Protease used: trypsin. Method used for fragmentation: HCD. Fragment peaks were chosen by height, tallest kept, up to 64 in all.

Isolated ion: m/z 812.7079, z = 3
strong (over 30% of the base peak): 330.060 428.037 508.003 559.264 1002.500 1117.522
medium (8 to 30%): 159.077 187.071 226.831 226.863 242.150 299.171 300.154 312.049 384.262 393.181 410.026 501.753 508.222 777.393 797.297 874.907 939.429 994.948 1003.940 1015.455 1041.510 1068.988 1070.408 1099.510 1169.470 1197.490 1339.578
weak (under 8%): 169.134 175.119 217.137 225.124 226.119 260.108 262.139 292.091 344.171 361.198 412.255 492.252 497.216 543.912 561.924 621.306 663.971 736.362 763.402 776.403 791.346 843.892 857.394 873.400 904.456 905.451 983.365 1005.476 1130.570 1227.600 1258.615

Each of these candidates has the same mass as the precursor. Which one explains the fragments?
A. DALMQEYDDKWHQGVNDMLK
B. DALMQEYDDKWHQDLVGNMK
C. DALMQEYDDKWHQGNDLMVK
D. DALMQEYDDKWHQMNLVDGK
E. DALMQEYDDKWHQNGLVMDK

DALMQEYDDKWHQNGLVMDK, candidate E.

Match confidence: 99%
Matched peaks: 262.139 is y2 +DK, 393.181 is y3 +M, 492.252 is y4 +V, 776.403 is y7 +NGL, 904.456 is y8 +Q, 1041.510 is y9 +H, 1227.600 is y10 +W, 874.907 is y14^2, 939.429 is y15^2 +E, 1068.988 is y17^2 +MQ, 187.071 is b2 +DA, 300.154 is b3 +L, 559.264 is b5 +MQ, 994.948 is y16-NH3^2, 159.077 is a2